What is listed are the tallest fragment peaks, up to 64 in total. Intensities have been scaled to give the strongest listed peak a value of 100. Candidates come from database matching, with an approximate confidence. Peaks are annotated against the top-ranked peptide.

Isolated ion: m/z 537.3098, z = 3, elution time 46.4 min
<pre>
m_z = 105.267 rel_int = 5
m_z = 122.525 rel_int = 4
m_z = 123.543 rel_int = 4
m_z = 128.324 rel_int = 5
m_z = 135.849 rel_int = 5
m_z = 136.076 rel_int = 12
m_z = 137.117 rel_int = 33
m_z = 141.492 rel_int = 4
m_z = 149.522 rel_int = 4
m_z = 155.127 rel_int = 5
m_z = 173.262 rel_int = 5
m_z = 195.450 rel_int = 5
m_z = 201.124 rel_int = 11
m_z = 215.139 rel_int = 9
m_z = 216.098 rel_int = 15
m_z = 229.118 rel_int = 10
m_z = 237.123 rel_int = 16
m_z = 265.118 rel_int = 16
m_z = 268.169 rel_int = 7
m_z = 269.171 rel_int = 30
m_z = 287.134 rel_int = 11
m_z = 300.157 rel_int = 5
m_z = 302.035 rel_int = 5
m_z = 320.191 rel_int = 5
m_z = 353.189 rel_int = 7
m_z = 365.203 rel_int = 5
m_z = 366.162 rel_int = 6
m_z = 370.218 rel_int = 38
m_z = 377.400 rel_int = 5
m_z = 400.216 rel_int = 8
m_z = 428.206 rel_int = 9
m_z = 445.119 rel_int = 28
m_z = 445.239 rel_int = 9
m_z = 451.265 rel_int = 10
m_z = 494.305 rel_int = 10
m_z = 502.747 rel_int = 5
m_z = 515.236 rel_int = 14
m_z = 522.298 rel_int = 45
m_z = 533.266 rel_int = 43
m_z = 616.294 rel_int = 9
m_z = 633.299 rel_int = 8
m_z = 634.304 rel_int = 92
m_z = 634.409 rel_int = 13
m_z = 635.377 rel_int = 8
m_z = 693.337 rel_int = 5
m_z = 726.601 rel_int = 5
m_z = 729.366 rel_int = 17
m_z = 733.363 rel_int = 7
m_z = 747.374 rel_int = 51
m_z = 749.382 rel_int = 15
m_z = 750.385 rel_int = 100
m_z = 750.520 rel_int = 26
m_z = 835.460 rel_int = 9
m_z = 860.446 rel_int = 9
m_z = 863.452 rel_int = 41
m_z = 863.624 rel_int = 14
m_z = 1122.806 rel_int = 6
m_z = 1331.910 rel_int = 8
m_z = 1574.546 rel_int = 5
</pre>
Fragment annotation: y1 = 155.127, y2 = 269.171, y3 = 370.218, y4 = 533.266, y5 = 634.304, y6 = 747.374, y7 = 860.446, b4 = 451.265, b5 = 522.298, b6 = 635.377, b7 = 750.385, b8 = 863.452, y3-NH3 = 353.189, y5-H2O = 616.294, y6-H2O = 729.366, y6-H2O^2 = 365.203, b7-NH3 = 733.363, a5 = 494.305, int. TYT = 366.162, int. QALD = 428.206, immonium Y = 136.076
Proposed peptide: K[+8.0142]VSQALDILTYTNK[+8.0142] [0.99]
Modifications: a heavy SILAC label on K1 and a heavy SILAC label on K14
Cleavages seen: 10 of 13
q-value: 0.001
Protein match: Large ribosomal subunit protein uL22 (rplV, P61177)
Precursor neutral mass: 1608.908 Da
Stretches of unproven order: K1-Q4

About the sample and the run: Species of origin: Escherichia coli. Proteolysis: trypsin. Instrument = LTQ Orbitrap Elite; fragmentation = HCD.